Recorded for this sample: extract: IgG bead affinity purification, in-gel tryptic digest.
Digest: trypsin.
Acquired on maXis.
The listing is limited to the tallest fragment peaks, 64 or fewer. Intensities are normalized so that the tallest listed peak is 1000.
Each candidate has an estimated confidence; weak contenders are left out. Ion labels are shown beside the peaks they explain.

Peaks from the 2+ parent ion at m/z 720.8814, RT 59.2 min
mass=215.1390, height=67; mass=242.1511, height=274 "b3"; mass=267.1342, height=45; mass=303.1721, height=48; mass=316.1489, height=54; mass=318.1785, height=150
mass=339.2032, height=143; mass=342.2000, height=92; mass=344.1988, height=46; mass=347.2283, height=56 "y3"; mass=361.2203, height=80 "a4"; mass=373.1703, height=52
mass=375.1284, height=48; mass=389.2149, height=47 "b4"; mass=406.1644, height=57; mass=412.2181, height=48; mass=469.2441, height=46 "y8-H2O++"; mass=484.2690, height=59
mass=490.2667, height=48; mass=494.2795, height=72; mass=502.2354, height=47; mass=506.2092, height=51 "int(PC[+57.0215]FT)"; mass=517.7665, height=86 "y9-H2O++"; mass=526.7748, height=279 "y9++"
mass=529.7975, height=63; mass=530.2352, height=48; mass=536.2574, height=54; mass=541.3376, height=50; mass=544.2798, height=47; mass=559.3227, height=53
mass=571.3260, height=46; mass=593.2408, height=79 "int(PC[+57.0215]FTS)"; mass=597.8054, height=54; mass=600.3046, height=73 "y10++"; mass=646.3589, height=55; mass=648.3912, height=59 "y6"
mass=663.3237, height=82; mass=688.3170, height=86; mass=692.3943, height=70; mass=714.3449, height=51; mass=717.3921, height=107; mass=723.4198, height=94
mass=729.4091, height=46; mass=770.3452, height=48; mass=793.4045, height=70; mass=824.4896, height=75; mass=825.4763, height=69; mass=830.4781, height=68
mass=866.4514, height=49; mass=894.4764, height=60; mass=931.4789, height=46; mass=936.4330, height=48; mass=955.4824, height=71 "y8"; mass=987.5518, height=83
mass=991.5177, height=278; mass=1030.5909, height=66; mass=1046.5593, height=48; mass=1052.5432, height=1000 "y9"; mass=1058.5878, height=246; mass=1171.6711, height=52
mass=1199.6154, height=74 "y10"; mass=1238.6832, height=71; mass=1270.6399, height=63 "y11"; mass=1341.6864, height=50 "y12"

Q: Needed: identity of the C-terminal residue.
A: Lysine (K).

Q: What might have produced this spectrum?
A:
1. VAAFPC[+57.0215]FTSILSK (0.99)

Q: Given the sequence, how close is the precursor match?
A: Calculated m/z 720.8814 implies an error of 0.0 ppm.